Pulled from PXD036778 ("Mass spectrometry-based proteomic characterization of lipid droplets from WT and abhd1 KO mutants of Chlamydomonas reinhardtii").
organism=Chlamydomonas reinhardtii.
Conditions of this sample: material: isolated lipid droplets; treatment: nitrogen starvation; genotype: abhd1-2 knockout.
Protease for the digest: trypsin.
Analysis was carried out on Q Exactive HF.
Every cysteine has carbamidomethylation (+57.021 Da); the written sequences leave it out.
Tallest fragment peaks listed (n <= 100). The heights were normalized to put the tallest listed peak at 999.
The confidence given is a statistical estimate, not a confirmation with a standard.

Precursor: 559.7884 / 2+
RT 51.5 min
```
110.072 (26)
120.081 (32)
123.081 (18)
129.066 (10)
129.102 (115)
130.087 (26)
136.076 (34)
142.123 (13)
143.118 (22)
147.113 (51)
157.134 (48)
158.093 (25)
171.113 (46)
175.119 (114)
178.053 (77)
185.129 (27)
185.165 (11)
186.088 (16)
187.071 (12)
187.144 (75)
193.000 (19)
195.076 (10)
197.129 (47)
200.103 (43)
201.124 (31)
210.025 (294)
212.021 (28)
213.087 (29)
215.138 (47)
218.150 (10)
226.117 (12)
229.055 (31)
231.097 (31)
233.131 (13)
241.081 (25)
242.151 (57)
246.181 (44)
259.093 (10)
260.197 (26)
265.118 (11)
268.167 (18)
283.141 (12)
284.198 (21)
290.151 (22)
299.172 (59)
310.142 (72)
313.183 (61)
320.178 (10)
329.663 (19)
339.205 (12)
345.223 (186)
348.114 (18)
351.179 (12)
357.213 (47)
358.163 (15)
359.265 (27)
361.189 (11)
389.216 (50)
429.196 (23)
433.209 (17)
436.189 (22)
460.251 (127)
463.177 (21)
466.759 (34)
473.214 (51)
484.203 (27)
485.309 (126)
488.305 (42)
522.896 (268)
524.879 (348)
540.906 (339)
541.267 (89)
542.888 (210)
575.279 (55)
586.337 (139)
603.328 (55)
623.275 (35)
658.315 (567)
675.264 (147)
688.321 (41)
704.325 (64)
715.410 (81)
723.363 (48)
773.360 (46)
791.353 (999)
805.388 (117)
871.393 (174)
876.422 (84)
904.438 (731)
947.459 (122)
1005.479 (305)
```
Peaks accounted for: y1 +R = 175.12, y3 +GI = 345.22, y4 +D = 460.25, y5 +D = 575.28, y6 +E = 704.33, y7 +S = 791.35, y8 +I = 904.44, y9 +T = 1005.48, b2 +IT = 215.14, y1-NH3 = 158.09, b2-H2O = 197.13, a2 = 187.14
ID: ITISEDDGIR
Certainty: near certain, 99%
Modifications: none
Molecular formula: C46H79N13O19
Theoretical neutral mass: 1117.5615 Da
Mass error: +0.7 ppm
Matched intensity: 35%
Bond coverage: 8 of 9
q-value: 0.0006
Protein: acetyl-CoA C-acyltransferase (CHLRE_17g723650v5, A8J6J6)
Taxon: Chlamydomonas reinhardtii
Precursor neutral mass: 1117.562 Da